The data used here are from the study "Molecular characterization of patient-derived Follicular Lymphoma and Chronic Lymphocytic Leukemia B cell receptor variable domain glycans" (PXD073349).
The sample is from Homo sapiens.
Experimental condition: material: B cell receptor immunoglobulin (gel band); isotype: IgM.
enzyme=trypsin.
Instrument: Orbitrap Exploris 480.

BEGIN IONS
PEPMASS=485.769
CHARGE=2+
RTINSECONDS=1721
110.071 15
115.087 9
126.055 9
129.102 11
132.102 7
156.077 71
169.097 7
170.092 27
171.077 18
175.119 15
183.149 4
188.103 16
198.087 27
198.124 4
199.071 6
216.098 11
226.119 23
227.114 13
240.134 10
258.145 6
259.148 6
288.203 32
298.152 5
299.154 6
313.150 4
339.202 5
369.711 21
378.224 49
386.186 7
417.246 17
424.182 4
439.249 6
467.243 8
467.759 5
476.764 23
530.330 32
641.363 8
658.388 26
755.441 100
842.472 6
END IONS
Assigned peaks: [(175.119, "y1 +R"), (288.203, "y2 +I"), (417.246, "y3 +E"), (530.330, "y4 +L"), (658.388, "y5 +Q"), (755.441, "y6 +P"), (378.224, "y6^2+"), (842.472, "y7 +S"), (216.098, "b2 +QS"), (313.150, "b3 +P"), (641.363, "y5-NH3"), (369.711, "y6-NH3^2+"), (198.087, "b2-H2O"), (199.071, "b2-NH3"), (424.182, "b4-NH3"), (188.103, "a2"), (476.764, "parent-H2O^2+"), (198.124, "PQ-CO internal"), (226.119, "PQ internal"), (339.202, "PQL internal")]
Match: QSPQLEIR
P(correct): 99%
Competing matches: none found
Modifications: none
Chemical formula: C41H71N13O14
Backbone bonds with an ion: 7 of 7
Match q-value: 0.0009
From protein: Fc receptor-like A (FCRLA, Q7L513)
Protein's organism: Homo sapiens
Stretches of unproven order: none